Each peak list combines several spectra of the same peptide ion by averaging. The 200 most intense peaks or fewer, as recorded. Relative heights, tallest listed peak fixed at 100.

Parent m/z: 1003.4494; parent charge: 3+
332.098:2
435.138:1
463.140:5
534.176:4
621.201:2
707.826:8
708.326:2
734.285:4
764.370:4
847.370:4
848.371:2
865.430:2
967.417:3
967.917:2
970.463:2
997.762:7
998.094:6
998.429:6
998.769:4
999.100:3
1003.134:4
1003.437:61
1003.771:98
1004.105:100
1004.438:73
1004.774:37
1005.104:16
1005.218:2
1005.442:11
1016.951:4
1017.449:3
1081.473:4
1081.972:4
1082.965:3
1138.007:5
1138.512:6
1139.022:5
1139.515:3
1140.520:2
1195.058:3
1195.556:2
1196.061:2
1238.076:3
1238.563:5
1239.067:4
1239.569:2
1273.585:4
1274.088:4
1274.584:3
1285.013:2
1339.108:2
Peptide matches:
  C(cam)GNMASILEVDDC(cam)NSHTFIQFEPAPR (90%)
Modified residues: carbamidomethylation on C1 and carbamidomethylation on C13
Formula: C127H194N36O43S3
Calculated monoisotopic mass: 3007.3263 Da
Order taken from the database: C1-N3, D11-E22, P23-R26
Matched peaks: 1004.105 -> parent^3+2i | 1003.771 -> parent^3+i | 1004.438 -> parent^3+3i | 1003.437 -> parent^3 | 997.762 -> parent-NH3^3 | 1138.512 -> y19^2+i | 998.429 -> parent-NH3^3+2i | 998.094 -> parent-NH3^3+i | 1238.563 -> y21^2+i | 1139.022 -> y19^2+2i | 463.140 -> b4 | 1138.007 -> y19^2 | 998.769 -> parent-NH3^3+3i | 847.370 -> b8 | 1274.088 -> y22^2+i | 1016.951 -> y17^2 | 1239.067 -> y21^2+2i | 534.176 -> b5 | 1081.972 -> y18^2+i | 734.285 -> b7 | 1081.473 -> y18^2 | 1273.585 -> y22^2 | 1274.584 -> y22^2+2i | 1139.515 -> y19^2+3i | 967.417 -> y16^2 | 1017.449 -> y17^2+i | 1238.076 -> y21^2 | 967.917 -> y16^2+i | 332.098 -> b3 | 1239.569 -> y21^2+3i | 621.201 -> b6 | 1339.108 -> y23^2 | 1285.013 -> b22^2 | 848.371 -> b8+i | 435.138 -> a4

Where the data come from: Sample species: Zea mays. Peptides were fragmented with CID.